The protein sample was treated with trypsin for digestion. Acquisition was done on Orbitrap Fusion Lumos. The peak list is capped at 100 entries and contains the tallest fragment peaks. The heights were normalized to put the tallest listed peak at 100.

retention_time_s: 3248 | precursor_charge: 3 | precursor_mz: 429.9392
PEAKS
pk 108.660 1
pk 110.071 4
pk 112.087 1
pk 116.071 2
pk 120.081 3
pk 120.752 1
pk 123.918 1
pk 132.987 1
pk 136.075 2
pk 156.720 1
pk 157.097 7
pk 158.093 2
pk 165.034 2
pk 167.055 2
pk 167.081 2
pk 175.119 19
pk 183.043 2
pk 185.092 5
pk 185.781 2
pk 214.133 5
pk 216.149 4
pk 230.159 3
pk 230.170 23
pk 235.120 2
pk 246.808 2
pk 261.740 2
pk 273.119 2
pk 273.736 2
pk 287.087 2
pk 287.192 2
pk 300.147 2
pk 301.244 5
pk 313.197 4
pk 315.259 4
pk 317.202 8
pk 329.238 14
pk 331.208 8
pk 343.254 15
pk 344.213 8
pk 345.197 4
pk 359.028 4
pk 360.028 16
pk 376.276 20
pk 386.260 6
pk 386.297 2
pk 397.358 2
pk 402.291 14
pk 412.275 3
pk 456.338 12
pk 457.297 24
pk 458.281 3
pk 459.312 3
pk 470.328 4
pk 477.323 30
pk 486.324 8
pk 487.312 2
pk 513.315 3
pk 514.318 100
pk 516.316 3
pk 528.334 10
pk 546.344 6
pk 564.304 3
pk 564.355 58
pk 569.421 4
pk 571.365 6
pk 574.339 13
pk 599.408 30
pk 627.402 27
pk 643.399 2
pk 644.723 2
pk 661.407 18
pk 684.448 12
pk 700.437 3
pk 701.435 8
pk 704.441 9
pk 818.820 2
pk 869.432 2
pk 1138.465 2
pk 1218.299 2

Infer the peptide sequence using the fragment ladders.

In neutral form, the 3+ precursor at m/z 429.9392 has a mass of 1286.796 Da.

y ladder, starting at 19.018 for water plus a proton, read from the C-terminus:
y1 376.276: +357.258 = K(+229.16)
y2 477.323: +101.047 = T
y3 564.355: +87.032 = S
y4 661.407: +97.052 = P
From: last y ion; to: whole peptide (MH+); difference: 626.40 = an unassigned stretch

Here is the b series, read from the N-terminus and starting from a proton (1.007):
b1 287.192: +286.185 = G with the terminal +229.16
b2 344.213: +57.021 = G
b3 457.297: +113.084 = L/I
b4 514.318: +57.021 = G
b5 627.402: +113.084 = L/I

This spectrum was matched to [TMT6plex]-GGLGLPSTK[TMT6plex], which has a computed mass of 1286.796 Da. These steps cannot tell L from I.

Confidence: 0.99
Identified fragments: 157.097 internal-PS-28, 167.081 internal-PS-18, 185.092 internal-PS, 230.159 y2-18^2+, 230.170 cleaved tag, 287.192 b1, 331.208 y4^2+, 344.213 b2, 376.276 y1, 457.297 b3, 459.312 y2-18, 477.323 y2, 486.324 a4, 514.318 b4, 546.344 y3-18, 564.355 y3, 599.408 a5, 627.402 b5, 643.399 y4-18, 661.407 y4